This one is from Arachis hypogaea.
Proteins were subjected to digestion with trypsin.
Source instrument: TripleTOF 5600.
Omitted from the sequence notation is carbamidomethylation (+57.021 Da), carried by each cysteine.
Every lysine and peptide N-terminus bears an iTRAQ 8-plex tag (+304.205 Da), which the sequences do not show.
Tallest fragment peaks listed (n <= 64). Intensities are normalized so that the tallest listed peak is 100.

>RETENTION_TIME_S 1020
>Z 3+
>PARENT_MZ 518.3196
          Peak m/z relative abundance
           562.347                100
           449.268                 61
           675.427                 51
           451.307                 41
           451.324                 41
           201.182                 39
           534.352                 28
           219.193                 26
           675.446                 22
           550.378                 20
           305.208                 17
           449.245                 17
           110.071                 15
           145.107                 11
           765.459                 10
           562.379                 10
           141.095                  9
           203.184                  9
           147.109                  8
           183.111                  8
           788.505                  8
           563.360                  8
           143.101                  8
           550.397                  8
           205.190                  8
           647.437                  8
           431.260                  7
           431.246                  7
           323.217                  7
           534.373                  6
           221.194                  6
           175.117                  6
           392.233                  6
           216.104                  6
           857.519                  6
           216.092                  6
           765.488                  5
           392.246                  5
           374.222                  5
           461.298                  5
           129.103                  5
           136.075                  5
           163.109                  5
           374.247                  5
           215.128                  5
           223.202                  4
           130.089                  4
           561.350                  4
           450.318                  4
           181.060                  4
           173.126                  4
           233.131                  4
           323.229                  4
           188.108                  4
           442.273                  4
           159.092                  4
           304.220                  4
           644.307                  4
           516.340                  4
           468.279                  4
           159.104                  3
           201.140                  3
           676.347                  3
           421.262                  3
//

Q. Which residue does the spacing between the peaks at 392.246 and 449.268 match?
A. Peak-to-peak difference 57.022; matches glycine (G), residue mass 57.021.

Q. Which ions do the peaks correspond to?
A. 451.324: y1 +K | 550.378: y2 +V | 765.488: y4 +SQ | 392.246: b1 +S | 449.268: b2 +G | 562.347: b3 +I | 675.427: b4 +I | 788.505: b5 +I | 431.260: b2-H2O | 534.352: a3 | 647.437: a4

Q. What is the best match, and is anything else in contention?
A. SGIIISQVK (0.99)

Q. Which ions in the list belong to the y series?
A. y1, y2 and y4.

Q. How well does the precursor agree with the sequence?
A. The calculated m/z equals 518.3343; accordingly, the error equals -28.3 ppm.